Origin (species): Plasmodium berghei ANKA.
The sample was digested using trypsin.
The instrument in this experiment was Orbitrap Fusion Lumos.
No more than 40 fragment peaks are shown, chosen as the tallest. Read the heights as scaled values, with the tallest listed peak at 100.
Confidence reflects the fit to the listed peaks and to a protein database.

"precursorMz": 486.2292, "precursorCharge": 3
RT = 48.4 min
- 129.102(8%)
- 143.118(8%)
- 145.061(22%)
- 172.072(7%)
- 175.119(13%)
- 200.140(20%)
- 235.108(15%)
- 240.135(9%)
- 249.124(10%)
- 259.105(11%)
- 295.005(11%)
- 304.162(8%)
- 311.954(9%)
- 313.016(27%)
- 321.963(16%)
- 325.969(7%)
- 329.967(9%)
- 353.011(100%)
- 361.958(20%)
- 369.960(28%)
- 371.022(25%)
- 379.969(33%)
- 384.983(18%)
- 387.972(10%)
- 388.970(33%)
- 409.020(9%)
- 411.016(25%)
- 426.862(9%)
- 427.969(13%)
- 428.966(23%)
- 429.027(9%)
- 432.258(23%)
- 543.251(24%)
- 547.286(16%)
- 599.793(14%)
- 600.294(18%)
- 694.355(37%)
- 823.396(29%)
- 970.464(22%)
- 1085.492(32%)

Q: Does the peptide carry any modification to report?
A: Modifications to report: none.

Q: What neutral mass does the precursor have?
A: Take the m/z, subtract 1.00728, multiply what remains by 3, and you get 1455.666 Da.

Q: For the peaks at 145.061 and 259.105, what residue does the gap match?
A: The distance between the peaks is 114.044, which fits the residue mass of asparagine (N), 114.043.

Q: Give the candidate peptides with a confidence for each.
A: SGNLDFEFDKER (confident, 99%)

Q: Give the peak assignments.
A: 145.06 b2, 175.12 y1, 259.11 b3, 304.16 y2, 432.26 y3, 543.25 y8^2+, 547.29 y4, 599.79 y9^2+, 600.29 y9^2+ isotope, 694.36 y5, 823.40 y6, 970.46 y7, 1085.49 y8

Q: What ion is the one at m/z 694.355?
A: You are looking at y5 at m/z 694.355, which corresponds to the last 5 residues (FDKER), charge 1+.